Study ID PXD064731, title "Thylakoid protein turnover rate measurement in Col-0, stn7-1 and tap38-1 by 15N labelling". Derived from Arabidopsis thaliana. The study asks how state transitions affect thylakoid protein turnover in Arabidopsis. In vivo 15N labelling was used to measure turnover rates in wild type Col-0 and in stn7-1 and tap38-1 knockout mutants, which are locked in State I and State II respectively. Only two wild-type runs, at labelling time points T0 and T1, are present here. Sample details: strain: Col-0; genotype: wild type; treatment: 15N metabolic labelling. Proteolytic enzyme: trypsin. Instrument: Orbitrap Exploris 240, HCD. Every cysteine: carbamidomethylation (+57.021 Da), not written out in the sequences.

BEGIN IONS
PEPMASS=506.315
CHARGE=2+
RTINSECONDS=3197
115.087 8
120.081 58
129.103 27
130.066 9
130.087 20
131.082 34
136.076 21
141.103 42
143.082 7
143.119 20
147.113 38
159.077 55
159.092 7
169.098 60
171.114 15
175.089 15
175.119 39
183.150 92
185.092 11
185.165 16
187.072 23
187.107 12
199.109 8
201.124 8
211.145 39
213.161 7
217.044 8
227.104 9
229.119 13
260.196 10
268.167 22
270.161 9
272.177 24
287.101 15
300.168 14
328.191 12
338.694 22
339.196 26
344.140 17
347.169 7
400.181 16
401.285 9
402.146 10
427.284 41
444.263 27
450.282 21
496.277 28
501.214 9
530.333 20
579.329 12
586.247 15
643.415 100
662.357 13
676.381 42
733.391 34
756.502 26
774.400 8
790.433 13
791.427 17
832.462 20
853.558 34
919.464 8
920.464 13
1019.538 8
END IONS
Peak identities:
y1 +R 175.12
y3 +LI 401.29
y4 +Q(deam) 530.33
y5 +L 643.42
y6 +I 756.50
y7 +P 853.56
y7++ 427.28
b2 +SA 159.08
a2 131.08
Putative peptide: SAPILQ(deam)LIR
Est. probability: 0.99
Mods: deamidation on Q6
Calculated monoisotopic mass: 1010.6124 Da
Matched intensity: 25%
Bonds covered: 6 of 8
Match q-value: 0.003
Stretches of unproven order: S1-A2